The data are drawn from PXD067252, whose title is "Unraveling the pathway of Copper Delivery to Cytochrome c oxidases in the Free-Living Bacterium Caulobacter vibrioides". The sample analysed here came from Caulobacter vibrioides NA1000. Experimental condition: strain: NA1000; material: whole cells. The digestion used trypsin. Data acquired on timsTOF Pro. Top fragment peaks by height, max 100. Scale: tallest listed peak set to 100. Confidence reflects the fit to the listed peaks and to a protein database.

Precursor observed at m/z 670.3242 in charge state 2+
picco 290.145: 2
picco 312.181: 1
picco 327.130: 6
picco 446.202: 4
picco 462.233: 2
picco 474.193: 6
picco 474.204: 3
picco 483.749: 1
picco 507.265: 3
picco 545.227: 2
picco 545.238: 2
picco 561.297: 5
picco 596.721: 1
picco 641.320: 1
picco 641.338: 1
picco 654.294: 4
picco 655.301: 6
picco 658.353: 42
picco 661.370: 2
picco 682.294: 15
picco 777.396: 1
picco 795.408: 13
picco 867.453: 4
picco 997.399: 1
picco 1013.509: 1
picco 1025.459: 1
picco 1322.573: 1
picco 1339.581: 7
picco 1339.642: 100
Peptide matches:
1. [Gln->pyro-Glu]-QSGAFAHPVTADR (99%)
PTMs: cyclisation to pyroglutamate on the N-terminus
Theoretical neutral mass: 1338.6317 Da
Explained intensity: 85%
Bond coverage: 7 of 12
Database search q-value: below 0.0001
Protein: Oligoendopeptidase F (CCNA_03422, A0A0H3CEW3)
Residues: 358-370
Measured neutral mass: 1338.634 Da
Stretches of unproven order: Q1-A4, T10-A11, D12-R13
Ions assigned: 290.145: y2 +DR | 462.233: y4 +TA | 561.297: y5 +V | 658.353: y6 +P | 795.408: y7 +H | 1013.509: y9 +FA | 507.265: y9^2 | 327.130: b4 | 474.193: b5 +F | 545.238: b6 +A | 682.294: b7 +H | 641.320: y6-NH3 | 777.396: y7-H2O | 446.202: a5 | 1339.642: prec